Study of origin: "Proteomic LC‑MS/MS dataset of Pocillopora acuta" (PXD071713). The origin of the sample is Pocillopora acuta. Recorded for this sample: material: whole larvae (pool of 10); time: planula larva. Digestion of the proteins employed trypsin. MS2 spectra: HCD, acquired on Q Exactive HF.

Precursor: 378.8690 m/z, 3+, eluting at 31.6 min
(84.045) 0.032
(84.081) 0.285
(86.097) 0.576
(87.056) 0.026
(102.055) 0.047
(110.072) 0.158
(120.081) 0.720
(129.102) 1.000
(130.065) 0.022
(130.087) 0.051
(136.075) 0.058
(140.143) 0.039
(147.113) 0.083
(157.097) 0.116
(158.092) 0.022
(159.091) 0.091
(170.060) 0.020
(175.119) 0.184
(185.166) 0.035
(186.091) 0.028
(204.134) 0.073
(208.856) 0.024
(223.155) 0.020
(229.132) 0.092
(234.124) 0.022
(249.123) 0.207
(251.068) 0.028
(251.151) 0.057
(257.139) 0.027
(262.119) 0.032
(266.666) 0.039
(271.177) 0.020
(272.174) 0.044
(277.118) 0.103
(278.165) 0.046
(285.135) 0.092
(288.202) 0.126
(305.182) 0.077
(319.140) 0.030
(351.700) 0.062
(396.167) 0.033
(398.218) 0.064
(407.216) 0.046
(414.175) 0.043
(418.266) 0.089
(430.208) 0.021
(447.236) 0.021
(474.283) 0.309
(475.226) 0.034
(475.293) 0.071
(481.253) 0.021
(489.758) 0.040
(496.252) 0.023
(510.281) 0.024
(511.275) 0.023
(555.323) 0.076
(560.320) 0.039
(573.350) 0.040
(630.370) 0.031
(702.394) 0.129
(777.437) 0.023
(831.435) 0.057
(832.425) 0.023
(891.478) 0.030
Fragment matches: 84.045 immonium E-18, 84.081 immonium K-17, 86.097 immonium L/I, 102.055 immonium E, 110.072 immonium H, 120.081 immonium F, 129.102 a2, 130.087 y1-17, 147.113 y1, 157.097 b2, 204.134 y2, 223.155 int. HL-28, 249.123 int. FE-28, 251.151 int. HL, 257.139 int. FH-28, 277.118 int. FE, 278.165 y5^2, 285.135 int. FH, 305.182 y3, 351.700 y6^2, 396.167 int. EFH-18, 398.218 int. FHL, 407.216 y7-18^2, 414.175 int. EFH, 418.266 y4, 489.758 y8^2, 555.323 y5, 702.394 y6, 831.435 y7
Likeliest peptide: GVFEFHLTGK
Assignment confidence: 0.99
Mass error: -1.6 ppm
Intensity explained: 72%
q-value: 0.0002
Measured neutral mass: 1133.585 Da
Further peaks fit a co-eluting peptide: IKNFGVWLR, 3+, precursor 378.23. Ions: 175.119 y1, 288.202 y2, 474.283 y3, 560.320 b5, 573.350 y4, 630.370 y5, 777.437 y6, 891.478 y7